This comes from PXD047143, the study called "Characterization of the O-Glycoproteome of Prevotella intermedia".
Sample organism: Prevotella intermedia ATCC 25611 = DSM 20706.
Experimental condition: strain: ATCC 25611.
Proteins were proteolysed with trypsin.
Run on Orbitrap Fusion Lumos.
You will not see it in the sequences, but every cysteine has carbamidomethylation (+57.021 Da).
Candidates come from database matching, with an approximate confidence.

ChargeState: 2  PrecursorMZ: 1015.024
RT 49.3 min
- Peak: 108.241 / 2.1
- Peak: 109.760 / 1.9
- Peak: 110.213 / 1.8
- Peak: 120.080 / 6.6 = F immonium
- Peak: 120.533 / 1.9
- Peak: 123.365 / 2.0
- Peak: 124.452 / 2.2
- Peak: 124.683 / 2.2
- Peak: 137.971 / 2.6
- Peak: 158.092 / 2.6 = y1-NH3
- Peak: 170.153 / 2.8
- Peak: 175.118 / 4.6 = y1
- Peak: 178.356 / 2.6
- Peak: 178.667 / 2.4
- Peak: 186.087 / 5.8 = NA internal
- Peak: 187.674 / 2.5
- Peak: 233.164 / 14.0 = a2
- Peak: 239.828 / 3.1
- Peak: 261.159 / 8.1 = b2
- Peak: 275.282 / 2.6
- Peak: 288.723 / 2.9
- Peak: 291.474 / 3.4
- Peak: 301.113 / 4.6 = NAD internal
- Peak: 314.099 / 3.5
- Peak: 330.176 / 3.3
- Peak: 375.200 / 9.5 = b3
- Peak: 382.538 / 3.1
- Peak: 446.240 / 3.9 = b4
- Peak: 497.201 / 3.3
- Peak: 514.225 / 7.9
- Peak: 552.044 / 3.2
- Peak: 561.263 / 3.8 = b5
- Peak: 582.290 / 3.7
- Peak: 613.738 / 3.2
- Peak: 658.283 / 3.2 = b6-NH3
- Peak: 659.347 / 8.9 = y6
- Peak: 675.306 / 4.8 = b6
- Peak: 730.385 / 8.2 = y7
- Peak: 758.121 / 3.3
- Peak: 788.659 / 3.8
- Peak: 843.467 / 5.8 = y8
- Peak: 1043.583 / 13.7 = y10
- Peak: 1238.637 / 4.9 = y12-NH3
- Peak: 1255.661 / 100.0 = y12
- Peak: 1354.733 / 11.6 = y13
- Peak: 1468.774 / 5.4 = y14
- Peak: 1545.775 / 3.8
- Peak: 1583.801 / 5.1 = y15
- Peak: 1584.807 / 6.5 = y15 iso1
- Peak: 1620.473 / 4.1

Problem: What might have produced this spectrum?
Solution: FINADNVPDSLLAGNLAER (high)